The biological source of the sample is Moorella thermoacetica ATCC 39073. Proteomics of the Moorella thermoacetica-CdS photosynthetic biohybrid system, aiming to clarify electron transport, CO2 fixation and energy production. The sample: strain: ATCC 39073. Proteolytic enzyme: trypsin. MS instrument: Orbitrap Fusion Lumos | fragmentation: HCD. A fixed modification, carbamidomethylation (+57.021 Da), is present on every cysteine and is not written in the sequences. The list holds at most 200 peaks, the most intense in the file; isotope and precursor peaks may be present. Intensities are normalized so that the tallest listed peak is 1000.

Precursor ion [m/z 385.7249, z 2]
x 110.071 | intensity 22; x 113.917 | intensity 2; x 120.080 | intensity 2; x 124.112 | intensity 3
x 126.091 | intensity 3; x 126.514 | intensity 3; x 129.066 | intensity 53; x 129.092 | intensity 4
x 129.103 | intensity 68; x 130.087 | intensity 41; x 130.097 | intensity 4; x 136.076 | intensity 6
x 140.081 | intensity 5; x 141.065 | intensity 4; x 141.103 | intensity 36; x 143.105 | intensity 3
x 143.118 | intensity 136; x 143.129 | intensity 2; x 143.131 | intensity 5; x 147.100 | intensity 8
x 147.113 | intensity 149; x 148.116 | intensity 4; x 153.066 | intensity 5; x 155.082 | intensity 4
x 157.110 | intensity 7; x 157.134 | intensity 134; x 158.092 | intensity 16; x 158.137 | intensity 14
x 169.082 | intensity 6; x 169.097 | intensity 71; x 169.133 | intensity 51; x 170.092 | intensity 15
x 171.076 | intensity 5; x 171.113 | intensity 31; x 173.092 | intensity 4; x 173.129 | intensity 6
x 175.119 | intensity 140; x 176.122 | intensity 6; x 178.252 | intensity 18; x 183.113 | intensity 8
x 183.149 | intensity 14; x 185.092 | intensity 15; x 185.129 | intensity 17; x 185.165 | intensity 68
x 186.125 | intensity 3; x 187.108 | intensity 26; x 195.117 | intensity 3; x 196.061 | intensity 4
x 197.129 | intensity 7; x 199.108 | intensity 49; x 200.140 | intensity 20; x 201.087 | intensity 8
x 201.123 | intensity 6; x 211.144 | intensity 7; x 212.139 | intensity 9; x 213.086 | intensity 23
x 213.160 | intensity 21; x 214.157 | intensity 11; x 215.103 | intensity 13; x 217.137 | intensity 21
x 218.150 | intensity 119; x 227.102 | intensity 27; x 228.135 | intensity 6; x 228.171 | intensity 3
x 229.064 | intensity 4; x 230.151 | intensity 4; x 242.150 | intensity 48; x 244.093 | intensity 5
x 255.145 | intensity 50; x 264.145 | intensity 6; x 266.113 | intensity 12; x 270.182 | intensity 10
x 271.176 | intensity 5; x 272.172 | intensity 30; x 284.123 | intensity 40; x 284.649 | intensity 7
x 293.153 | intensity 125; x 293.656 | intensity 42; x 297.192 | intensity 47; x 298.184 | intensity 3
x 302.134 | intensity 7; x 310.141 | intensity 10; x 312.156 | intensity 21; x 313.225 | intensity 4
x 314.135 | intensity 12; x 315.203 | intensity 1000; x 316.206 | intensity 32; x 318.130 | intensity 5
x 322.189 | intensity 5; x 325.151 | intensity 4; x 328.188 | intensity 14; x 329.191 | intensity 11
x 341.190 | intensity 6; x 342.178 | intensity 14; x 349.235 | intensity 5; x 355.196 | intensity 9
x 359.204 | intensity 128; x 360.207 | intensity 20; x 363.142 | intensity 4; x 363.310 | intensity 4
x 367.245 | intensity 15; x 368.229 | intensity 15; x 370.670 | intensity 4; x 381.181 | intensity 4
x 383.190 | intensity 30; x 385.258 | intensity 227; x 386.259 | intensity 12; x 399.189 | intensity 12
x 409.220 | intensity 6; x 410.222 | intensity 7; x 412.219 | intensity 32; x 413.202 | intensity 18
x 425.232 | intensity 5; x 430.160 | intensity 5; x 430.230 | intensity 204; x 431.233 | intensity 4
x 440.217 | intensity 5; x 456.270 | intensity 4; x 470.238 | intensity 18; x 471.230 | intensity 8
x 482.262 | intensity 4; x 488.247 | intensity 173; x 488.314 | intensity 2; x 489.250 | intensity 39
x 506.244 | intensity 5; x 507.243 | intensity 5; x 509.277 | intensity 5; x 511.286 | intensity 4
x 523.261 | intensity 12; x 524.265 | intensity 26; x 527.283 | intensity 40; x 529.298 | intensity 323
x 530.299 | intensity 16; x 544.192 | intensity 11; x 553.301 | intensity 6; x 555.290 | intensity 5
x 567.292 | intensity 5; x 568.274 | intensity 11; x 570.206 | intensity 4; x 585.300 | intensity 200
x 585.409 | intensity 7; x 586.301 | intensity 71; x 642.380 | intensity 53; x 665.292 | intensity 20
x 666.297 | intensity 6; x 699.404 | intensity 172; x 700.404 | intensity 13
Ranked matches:
1) AGIVDPAK 0.99
Formula: C34H59N9O11
Monoisotopic mass: 769.4334 Da
Precursor mass error: +2.4 ppm
Intensity explained: 57%
Precursor neutral mass: 769.435 Da
Ion assignments: 147.113 y1, 218.150 y2, 315.203 y3, 430.230 y4, 529.298 y5, 642.380 y6, 699.404 y7, 129.066 b2, 242.150 b3, 553.301 b6, 129.103 y1-H2O, 130.087 y1-NH3, 200.140 y2-H2O, 201.123 y2-NH3, 297.192 y3-H2O, 412.219 y4-H2O, 413.202 y4-NH3, 511.286 y5-H2O, 214.157 a3, 141.103 PA-CO internal, 143.118 GI-CO internal, 169.097 PA internal, 171.113 GI internal, 185.092 DP-CO internal, 185.165 IV-CO internal, 187.108 VD-CO internal, 213.086 DP internal, 213.160 IV internal, 215.103 VD internal, 270.182 GIV internal, 284.123 DPA internal, 312.156 VDP internal, 328.188 IVD internal, 383.190 VDPA internal, 148.116 y1 isotope, 316.206 y3 isotope, 431.233 y4 isotope, 530.299 y5 isotope, 700.404 y7 isotope